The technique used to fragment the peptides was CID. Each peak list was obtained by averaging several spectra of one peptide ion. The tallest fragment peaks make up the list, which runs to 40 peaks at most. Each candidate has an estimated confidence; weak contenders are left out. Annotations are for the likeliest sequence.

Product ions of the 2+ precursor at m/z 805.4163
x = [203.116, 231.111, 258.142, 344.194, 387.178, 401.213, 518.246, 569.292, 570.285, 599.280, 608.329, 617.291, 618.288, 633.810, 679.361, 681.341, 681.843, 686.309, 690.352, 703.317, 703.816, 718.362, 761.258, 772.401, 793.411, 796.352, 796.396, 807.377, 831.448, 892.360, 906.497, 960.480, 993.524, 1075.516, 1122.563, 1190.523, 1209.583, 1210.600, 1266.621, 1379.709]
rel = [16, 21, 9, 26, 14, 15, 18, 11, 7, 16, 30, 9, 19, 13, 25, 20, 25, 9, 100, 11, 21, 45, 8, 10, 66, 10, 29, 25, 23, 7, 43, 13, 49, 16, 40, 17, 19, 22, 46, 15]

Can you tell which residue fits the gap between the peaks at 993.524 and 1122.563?
A residue mass of 129.043, that of glutamate (E), matches the observed gap of 129.039.

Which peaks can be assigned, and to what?
y5	608.33
y6 +A	679.36
y7 +N	793.41
y8 +I	906.50
y9 +S	993.52
y10 +E	1122.56
y11 +S	1209.58
y12 +G	1266.62
y12 2+	633.81
y13 +L	1379.71
y13 2+	690.35
b2 +MV	231.11
b3 +L	344.19
b4 +G	401.21
b6 +SE	617.29
y13-H2O 2+	681.34
y13-NH3 2+	681.84
b6-H2O	599.28
b7-H2O	686.31
a2	203.12
parent-H2O 2+	796.40
LGS internal	258.14
LGSE internal	387.18
y11 M+1	1210.60

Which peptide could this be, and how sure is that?
MVLGSESINASQFVK
Confidence: very strong
Other contenders: none

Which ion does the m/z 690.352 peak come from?
The peak at m/z 690.352 comes from y13 2+, that is, the last 13 residues (LGSESINASQFVK), charge 2+.

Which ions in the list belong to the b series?
b2, b3, b4 and b6.